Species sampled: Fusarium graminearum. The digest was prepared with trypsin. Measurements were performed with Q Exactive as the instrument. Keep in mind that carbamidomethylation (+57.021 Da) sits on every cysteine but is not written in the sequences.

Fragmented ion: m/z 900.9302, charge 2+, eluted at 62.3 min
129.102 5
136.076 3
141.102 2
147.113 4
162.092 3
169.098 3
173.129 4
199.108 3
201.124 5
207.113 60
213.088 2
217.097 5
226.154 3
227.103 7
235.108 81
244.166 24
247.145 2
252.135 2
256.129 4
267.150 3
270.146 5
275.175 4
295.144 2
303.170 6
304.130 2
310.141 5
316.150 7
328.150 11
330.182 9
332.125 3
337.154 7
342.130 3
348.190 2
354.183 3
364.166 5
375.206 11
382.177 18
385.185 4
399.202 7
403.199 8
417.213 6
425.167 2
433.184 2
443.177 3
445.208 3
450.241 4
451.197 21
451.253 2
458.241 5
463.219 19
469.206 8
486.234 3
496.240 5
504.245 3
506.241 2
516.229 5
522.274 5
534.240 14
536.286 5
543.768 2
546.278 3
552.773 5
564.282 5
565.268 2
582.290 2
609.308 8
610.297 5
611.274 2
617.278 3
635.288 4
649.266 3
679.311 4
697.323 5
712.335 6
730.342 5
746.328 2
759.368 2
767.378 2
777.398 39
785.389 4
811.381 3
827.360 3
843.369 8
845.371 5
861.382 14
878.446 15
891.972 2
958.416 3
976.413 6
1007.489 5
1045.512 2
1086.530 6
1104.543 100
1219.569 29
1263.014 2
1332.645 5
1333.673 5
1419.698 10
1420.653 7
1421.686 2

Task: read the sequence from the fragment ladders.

With m/z 900.9302 and charge 2+, the precursor has a neutral mass of 1799.846 Da.

y series, read from the C-terminus, beginning at water plus a proton (19.018):
y1 147.113: +128.095 = K
y2 244.166: +97.053 = P
y3 375.206: +131.040 = M
y4 522.274: +147.068 = F
y5 609.308: +87.034 = S
y7 777.398: +168.090 = tentatively A + P, order unknown
y8 878.446: +101.048 = T
y9 1007.489: +129.043 = E
y10 1104.543: +97.054 = P
y11 1219.569: +115.026 = D
y12 1332.645: +113.076 = L/I
MH+ exceeds the last y ion by 468.21, corresponding to a gap that this step does not resolve

b-ion ladder, read starting at the N-terminus, from a single proton (1.007):
b2 235.108: +234.101 = tentatively A + Y, or F + S, or H + P, order unknown
b3 382.177: +147.069 = F
b4 469.206: +87.029 = S
b5 582.290: +113.084 = L/I
b6 697.323: +115.033 = D

These steps get as far as (234.101 Da)FSLDPET(168.090 Da)SFMPK, leaving the gaps open. I and L are not distinguished.

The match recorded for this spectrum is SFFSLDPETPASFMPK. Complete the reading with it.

Gap 234.101 -> SF (234.100)
Gap 168.090 -> PA (168.090)
The whole peptide comes to 1799.844 Da, against 1799.846 measured.

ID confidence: very strong
Peak identities:
ion	m/z
y1-H2O	129.102
internal-PA-CO	141.102
y1	147.113
internal-PA	169.098
internal-SL-CO	173.129
internal-TP	199.108
internal-SL	201.124
a2	207.113
internal-DP	213.088
b2-H2O	217.097
y2-H2O	226.154
internal-PE	227.103
b2	235.108
y2	244.166
internal-TPA-H2O	252.135
internal-PAS	256.129
internal-FF-CO	267.150
internal-TPA	270.146
internal-FF	295.144
internal-PET-H2O	310.141
internal-SLD	316.150
internal-PET	328.150
internal-FSL-H2O	330.182
internal-DPE	342.130
internal-FSL	348.190
a3	354.183
b3-H2O	364.166
y3	375.206
b3	382.177
internal-PASF	403.199
internal-DPET	443.177
b4-H2O	451.197
internal-FSLD	463.219
b4	469.206
internal-PETPA	496.240
y9++	504.245
y4	522.274
internal-PASFM	534.240
y10-H2O++	543.768
y10++	552.773
b5-H2O	564.282
b5	582.290
y5	609.308
b6-H2O	679.311
b6	697.323
y7	777.398
y8	878.446
y9	1007.489
y10-H2O	1086.530
y10	1104.543
y11	1219.569
y12	1332.645
y13	1419.698